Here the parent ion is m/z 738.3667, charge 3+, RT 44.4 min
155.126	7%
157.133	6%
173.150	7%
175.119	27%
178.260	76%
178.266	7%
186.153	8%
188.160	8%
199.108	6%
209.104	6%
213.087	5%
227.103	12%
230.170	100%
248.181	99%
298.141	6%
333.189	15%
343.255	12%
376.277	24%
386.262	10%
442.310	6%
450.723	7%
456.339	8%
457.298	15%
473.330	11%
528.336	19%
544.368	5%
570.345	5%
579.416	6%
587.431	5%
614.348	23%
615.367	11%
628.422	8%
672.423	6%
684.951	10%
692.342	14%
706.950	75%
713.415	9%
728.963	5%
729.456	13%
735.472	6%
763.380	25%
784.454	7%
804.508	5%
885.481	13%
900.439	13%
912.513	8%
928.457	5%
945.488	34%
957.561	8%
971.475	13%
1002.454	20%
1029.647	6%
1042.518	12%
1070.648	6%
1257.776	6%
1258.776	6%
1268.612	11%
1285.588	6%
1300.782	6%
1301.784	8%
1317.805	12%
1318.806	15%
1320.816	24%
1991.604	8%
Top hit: (+229.16)-GVAASTNDPEAAHAMLDSAR
How sure: 0.99
Mods: a TMT 6/10/11-plex tag on the N-terminus
Chemical formula: C88[13C]4H150N27[15N]O33S
Theoretical neutral mass: 2212.0745 Da
Precursor error: +1.7 ppm
Explained intensity: 33%
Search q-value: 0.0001
Neutral mass: 2212.078 Da
Residues the ladder does not order: G1-V2, T6-D8, P9-A11, M15-D17, S18-A19
Ions assigned: 175.12 y1 | 230.17 intact tag | 298.14 int(PEA) | 333.19 y3 | 386.26 b2 | 450.72 y8++ | 457.30 b3 | 528.34 b4 | 615.37 b5 | 692.34 y6 | 763.38 y7 | 900.44 y8 | 928.46 b8-NH3 | 945.49 b8 | 971.48 y9 | 1268.61 y12

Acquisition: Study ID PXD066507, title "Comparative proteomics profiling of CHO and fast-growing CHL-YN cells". The sample derives from Cricetulus griseus. Sample conditions: tmt channels: CHO-K1-IgG cells, CHL-YN-IgG cells, lung tissue (triplicates); fraction: 24. Proteolysis: trypsin. Acquired on Orbitrap Fusion Lumos with HCD.